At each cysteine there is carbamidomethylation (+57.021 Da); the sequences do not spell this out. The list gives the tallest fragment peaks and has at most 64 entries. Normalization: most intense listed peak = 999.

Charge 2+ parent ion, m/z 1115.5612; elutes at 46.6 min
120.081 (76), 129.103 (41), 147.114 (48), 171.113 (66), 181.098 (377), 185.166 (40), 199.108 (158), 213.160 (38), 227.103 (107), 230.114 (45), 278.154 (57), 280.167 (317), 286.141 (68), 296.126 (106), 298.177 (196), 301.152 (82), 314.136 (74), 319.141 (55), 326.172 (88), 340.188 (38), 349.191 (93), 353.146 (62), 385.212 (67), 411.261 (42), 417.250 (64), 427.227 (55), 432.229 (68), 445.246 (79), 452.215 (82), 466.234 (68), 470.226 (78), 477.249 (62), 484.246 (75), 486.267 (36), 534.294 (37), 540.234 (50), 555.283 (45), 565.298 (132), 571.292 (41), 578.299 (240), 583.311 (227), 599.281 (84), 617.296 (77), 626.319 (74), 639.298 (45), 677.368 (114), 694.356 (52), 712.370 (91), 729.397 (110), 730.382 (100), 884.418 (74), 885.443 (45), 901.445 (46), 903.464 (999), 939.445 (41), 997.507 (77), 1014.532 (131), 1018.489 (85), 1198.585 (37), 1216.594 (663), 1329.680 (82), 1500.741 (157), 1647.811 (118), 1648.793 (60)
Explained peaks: 120.081: imm. F, 129.103: y1-H2O, 147.114: y1, 171.113: b2, 181.098: internal PT-H2O, 199.108: internal PT, 227.103: internal PE, 230.114: internal TQ, 278.154: y2, 280.167: internal PTV-H2O, 286.141: b3, 296.126: internal DPT-H2O, 298.177: internal PTV, 301.152: internal TQA, 314.136: internal DPT, 319.141: internal FGN, 326.172: internal PEV, 349.191: y3, 432.229: internal FGNL, 445.246: internal PTVF, 466.234: b5-H2O, 477.249: y4, 484.246: b5, 540.234: internal PTDPE, 555.283: internal PEVTQ, 565.298: b6-H2O, 578.299: y5, 583.311: b6, 626.319: internal PEVTQA, 639.298: internal PTDPEV, 677.368: y6, 712.370: b7-H2O, 730.382: b7, 884.418: b9-NH3, 901.445: b9, 903.464: y8, 997.507: b10-NH3, 1014.532: b10, 1018.489: y9, 1198.585: y11-H2O, 1216.594: y11, 1329.680: y12, 1500.741: y14, 1647.811: y15
Plausible peptides:
1. IGDPTVFGNLPTDPEVTQAMK, 99%
Chemical formula: C98H156N24O33S
Precursor error: +4.1 ppm
Explained intensity: 84%
Cleavages seen: 15 of 20
Organism: Homo sapiens
Observed mass: 2229.108 Da
Residues whose order the peaks leave open: I1-G2, P4-T5, G8-N9, P11-T12, P14-E15

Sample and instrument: Source organism: Homo sapiens. Ions fragmented via HCD.